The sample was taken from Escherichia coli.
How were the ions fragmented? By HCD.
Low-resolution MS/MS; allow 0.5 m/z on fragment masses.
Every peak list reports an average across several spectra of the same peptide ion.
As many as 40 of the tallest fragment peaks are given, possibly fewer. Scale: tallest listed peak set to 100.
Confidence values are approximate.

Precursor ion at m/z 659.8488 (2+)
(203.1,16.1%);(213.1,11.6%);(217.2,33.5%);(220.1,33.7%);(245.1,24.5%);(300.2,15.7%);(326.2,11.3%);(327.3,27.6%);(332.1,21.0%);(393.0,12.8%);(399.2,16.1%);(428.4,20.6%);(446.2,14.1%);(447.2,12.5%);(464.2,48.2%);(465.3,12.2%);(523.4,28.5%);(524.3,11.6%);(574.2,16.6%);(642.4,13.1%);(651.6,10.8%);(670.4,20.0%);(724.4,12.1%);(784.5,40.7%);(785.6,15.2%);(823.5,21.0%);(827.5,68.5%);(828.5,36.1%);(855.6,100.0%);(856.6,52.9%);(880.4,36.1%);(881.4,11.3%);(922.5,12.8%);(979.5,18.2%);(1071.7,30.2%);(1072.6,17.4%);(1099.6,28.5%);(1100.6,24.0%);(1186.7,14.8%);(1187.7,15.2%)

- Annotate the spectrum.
  y2 +SN: 220.1
y4 +PF: 464.2
b3 +RGI: 327.3
b5 +PV: 523.4
b6 +F: 670.4
b7 +N: 784.5
b7 2+: 393.0
b8 +A: 855.6
b8 2+: 428.4
b10 +PF: 1099.6
b11 +S: 1186.7
y2-NH3: 203.1
y4-H2O: 446.2
a6: 642.4
y4 isotope: 465.3
b5 isotope: 524.3
b7 isotope: 785.6
b8 isotope: 856.6
b10 isotope: 1100.6

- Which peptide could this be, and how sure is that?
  {"RGIPVFNAPFSN": "very strong, 99%"}

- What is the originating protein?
  D-3-phosphoglycerate dehydrogenase (serA, P0A9T0), residues 97 to 108.

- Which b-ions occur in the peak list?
  b3, b5, b6, b7, b8, b10 and b11.

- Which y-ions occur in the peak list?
  y2 and y4.